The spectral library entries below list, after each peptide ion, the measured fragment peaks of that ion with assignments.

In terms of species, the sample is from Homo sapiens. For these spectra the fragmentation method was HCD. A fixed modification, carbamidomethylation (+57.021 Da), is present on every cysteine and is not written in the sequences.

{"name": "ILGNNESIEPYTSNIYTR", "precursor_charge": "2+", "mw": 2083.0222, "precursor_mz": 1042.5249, "MZ": [110.873, 141.130, 154.038, 175.121, 199.182, 215.143, 217.086, 227.177, 231.099, 239.856, 284.011, 294.954, 352.994, 439.232, 470.959, 580.238, 597.269, 598.251, 607.277, 624.306, 676.295, 693.325, 694.311, 711.340, 753.392, 806.409, 807.397, 824.415, 854.443, 913.421, 1114.562, 1226.602, 1243.601, 1245.626, 1283.966, 1356.688, 1443.713, 1572.762, 1573.793, 2039.023], "I": [11, 17, 18, 40, 97, 22, 22, 19, 25, 22, 24, 38, 26, 107, 28, 47, 42, 31, 36, 28, 36, 55, 35, 46, 56, 44, 35, 44, 44, 36, 999, 33, 573, 50, 46, 158, 223, 49, 32, 33], "annotation": ["", "", "", "y1", "a2", "", "", "b2", "", "", "", "", "", "y3", "", "", "", "", "", "b6-NH3", "", "", "", "b7-NH3", "y6", "", "", "b8-NH3", "y7", "", "y9", "", "y10", "", "", "y11", "y12", "y13", "", ""]}
Estimated confidence: 99%